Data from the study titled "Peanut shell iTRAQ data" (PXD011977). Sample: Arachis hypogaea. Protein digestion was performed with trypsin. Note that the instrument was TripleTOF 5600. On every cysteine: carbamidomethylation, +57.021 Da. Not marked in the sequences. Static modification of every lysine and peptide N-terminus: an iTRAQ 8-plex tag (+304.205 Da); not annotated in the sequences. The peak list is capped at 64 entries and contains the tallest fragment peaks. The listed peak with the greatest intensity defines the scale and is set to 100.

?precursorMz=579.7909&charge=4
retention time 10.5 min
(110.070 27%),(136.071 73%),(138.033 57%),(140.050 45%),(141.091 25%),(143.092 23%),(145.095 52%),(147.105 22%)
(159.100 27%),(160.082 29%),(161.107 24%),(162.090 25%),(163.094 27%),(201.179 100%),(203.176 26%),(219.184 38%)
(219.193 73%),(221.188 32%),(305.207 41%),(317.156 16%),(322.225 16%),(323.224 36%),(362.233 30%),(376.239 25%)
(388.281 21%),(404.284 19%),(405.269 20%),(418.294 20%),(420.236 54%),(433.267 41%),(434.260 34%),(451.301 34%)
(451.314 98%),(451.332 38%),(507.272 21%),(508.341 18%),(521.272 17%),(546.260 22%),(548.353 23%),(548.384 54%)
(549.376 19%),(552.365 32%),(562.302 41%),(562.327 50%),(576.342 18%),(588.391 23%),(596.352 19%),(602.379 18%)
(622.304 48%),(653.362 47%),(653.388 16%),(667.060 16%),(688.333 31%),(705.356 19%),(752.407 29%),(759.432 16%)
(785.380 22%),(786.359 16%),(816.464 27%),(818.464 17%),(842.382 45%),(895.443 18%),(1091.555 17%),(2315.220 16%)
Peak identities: 451.314 y1+ +K; 816.464 y4+ +PMH; 420.236 b1+ +D; 507.272 b2+ +S; 622.304 b3+ +D; 842.382 b5+ +YG; 110.070 Imm-H
Match: DSDYGVGGATTGDPMHK [0.90]
Chemical formula: C84[13C]14H154N26[15N]2O34S; Monoisotopic mass: 2315.1313 Da; Error: +1.4 ppm; Share of listed intensity explained: 16%; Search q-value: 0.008; Measured neutral mass: 2315.134 Da; Stretches of unproven order: Y4-G5, V6-D13, P14-H16